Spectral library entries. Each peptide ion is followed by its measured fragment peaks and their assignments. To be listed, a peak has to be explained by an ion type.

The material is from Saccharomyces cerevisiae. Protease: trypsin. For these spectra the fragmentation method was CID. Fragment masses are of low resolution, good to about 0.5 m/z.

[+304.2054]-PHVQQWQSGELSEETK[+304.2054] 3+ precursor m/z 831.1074
741.41 -> 100 "b10^2"
970.44 -> 93 "b14^2"
897.38 -> 83 "y5"
797.94 -> 77 "b11^2"
1020.96 -> 57 "b15^2"
906.02 -> 53 "b13^2"
552.32 -> 47 "y2"
681.30 -> 46 "y3"
1010.48 -> 37 "y6"
810.33 -> 32 "y4"
604.71 -> 29 "b7^2"
451.27 -> 26 "y1"
766.45 -> 22 "b4"
1283.65 -> 18 "y9"
447.47 -> 16 "b5^2"
1012.14 -> 14 "b15-H2O^2"
1080.39 -> 11 "b6"
841.46 -> 11 "b12^2"
879.47 -> 8 "y5-H2O"
1196.45 -> 7 "y8"
863.43 -> 7 "y12^2"
676.97 -> 6 "b9^2"
540.80 -> 5 "b6^2"
1139.52 -> 5 "y7"
894.32 -> 5 "b5"
682.39 -> 4 "y3 isotope"
319.68 -> 4 "b3^2"
Confidence in the match: almost certain, 99%

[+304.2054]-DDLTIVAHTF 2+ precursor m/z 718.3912
635.72 -> 100 "b9^2"
1032.56 -> 62 "b7"
709.33 -> 56 "precursor-H2O^2"
961.55 -> 37 "b6"
585.16 -> 34 "b8^2"
862.33 -> 18 "b5"
404.13 -> 12 "y3"
901.39 -> 9 "y8"
626.91 -> 8 "b9-H2O^2"
457.00 -> 8 "y4-H2O"
386.08 -> 8 "y3-H2O"
535.14 -> 8 "b2"
475.13 -> 7 "y4"
648.39 -> 6 "b3"
1016.54 -> 6 "y9"
687.34 -> 3 "y6"
731.31 -> 2 "b4-H2O"
902.43 -> 1 "y8 isotope"
Confidence in the match: almost certain, 99%

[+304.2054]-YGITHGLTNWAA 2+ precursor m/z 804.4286
759.88 -> 100 "b11^2"
724.47 -> 80 "b10^2"
631.26 -> 33 "b9^2"
876.39 -> 15 "b5"
638.33 -> 11 "b3"
574.32 -> 9 "b8^2"
1046.52 -> 9 "b7"
933.47 -> 6 "b6"
869.40 -> 5 "y8"
970.43 -> 5 "y9"
715.34 -> 4 "y7-NH3"
1261.66 -> 4 "b9"
1147.46 -> 4 "b8"
1129.60 -> 3 "b8-H2O"
562.12 -> 2 "y5"
858.48 -> 2 "b5-H2O"
Confidence in the match: almost certain, 99%

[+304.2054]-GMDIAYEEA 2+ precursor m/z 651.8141
955.41 -> 100 "b6"
1084.55 -> 90 "b7"
792.39 -> 75 "b5"
721.33 -> 26 "b4"
510.99 -> 23 "y4"
642.69 -> 23 "precursor-H2O^2"
348.01 -> 22 "y3"
219.02 -> 18 "y2"
608.27 -> 16 "b3"
582.14 -> 16 "y5"
201.00 -> 13 "y2-H2O"
330.09 -> 10 "y3-H2O"
Confidence in the match: almost certain, 99%